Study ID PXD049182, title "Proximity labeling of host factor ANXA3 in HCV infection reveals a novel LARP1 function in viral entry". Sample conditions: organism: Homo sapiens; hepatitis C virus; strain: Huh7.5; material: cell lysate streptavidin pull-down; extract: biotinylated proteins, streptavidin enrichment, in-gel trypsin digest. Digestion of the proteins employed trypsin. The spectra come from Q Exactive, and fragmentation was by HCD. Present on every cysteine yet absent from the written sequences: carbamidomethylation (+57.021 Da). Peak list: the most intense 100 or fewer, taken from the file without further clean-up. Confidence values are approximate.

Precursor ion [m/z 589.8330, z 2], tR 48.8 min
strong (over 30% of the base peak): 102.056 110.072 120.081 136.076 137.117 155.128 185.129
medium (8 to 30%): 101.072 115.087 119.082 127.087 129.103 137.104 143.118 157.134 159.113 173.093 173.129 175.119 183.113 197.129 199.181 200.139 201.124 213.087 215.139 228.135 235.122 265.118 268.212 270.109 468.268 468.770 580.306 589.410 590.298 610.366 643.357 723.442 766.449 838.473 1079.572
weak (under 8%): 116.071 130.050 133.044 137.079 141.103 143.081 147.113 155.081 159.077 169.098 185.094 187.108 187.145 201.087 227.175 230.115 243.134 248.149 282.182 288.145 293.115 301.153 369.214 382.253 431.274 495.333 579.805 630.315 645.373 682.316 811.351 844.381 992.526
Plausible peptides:
* VSGPDLDLNLK(+8.01) 90%
Modified residues: a heavy SILAC label on K11
Calculated mass: 1177.6434 Da
Error: +6.8 ppm
Cleavages seen: 10 of 10
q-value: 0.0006
Source protein: Neuroblast differentiation-associated protein AHNAK (AHNAK, Q09666)
Residues: 5297-5307
Measured neutral mass: 1177.651 Da
Order taken from the database: none
Matched peaks:
  137.117 y(1)-H2O
  155.128 y(1)
  159.113 a(2)
  169.098 b(2)-H2O
  187.108 b(2)
  268.212 y(2)
  382.253 y(3)
  468.268 y(8)++
  468.770 y(8)++ M+1
  495.333 y(4)
  610.366 y(5)
  723.442 y(6)
  838.473 y(7)
  1079.572 y(10)